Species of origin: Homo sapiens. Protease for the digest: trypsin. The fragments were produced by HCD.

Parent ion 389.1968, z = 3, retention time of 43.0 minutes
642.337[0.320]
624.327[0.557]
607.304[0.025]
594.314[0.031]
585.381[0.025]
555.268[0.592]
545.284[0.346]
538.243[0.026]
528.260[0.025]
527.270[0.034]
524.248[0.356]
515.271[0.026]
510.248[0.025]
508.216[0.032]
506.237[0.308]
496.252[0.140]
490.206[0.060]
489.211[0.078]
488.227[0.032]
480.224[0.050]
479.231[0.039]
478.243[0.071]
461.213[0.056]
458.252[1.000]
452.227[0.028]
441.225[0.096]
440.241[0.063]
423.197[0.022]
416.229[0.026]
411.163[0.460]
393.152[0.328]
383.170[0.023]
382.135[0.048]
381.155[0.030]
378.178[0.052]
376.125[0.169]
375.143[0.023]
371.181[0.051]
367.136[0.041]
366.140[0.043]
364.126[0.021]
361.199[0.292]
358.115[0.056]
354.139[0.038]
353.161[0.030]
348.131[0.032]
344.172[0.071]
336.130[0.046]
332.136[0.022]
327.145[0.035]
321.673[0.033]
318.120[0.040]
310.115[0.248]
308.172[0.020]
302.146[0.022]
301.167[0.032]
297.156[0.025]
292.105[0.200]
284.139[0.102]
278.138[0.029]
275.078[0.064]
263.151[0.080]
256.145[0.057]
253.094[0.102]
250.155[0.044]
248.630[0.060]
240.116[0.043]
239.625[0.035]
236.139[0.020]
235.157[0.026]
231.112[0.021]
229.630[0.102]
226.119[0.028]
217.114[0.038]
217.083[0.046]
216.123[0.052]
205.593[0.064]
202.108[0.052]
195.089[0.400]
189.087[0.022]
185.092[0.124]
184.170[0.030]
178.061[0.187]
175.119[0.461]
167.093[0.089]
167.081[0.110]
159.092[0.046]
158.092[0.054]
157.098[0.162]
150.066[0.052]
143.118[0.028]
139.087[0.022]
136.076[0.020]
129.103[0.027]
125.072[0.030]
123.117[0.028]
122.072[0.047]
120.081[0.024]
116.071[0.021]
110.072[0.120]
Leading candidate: GHN(deam)TLPSPWR (very strong)
Theoretical neutral mass: 1164.5676 Da; Matched intensity: 69%; Source protein: Glutamine--tRNA ligase (QARS1, P47897); Location: 367-376; Precursor neutral mass: 1164.569 Da; Residues whose order the peaks leave open: G1-H2
Annotated peaks:
175.119,y1 +R
361.199,y2 +W
458.252,y3 +P
229.630,y3++
545.284,y4 +S
642.337,y5 +P
321.673,y5++
195.089,b2 +GH
310.115,b3 +N(deam)
411.163,b4 +T
524.248,b5 +L
158.092,y1-NH3
344.172,y2-NH3
440.241,y3-H2O
441.225,y3-NH3
527.270,y4-H2O
528.260,y4-NH3
624.327,y5-H2O
292.105,b3-H2O
393.152,b4-H2O
506.237,b5-H2O
302.146,b6-H2O++
167.093,a2
383.170,a4
496.252,a5
157.098,internal PS-CO
167.081,internal PS-H2O
185.092,internal PS
189.087,internal N(deam)T-CO
217.083,internal N(deam)T
253.094,internal HN(deam)
256.145,internal PW-CO
284.139,internal PW
336.130,internal HN(deam)T-H2O
354.139,internal HN(deam)T
110.072,imm. H
159.092,imm. W